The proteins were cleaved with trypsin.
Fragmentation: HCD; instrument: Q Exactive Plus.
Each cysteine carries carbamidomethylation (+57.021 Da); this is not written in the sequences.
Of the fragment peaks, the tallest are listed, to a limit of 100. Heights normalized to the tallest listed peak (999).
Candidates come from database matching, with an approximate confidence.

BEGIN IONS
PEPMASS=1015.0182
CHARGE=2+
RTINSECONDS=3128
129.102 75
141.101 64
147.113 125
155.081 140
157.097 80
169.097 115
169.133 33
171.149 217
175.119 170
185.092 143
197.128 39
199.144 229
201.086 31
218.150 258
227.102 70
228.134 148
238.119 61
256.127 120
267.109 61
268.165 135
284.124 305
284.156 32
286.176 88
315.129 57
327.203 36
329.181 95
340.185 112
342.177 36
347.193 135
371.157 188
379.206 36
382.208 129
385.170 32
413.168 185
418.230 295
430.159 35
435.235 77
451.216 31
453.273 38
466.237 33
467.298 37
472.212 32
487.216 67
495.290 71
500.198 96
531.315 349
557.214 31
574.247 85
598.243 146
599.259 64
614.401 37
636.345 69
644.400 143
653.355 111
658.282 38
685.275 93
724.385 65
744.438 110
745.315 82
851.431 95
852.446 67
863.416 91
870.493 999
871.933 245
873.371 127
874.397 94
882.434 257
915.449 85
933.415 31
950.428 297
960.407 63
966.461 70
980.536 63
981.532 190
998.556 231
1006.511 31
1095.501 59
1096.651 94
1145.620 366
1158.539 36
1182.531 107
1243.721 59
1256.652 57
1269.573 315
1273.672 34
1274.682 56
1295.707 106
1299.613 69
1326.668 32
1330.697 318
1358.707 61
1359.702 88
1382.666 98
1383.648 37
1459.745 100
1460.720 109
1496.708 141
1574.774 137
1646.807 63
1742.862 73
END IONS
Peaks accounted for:
175.119,y_1+
435.235,y_3+
1096.651,y_10+
1243.721,y_11+
658.282,b_5+
933.415,b_7+
1006.511,precursor-NH3++
Ranking:
  VYHEEQFGPVIPVVPYR (prob. 20%)
  VYHEEQFGPLVPVVPYR (prob. 20%)
Precursor neutral mass: 2028.022 Da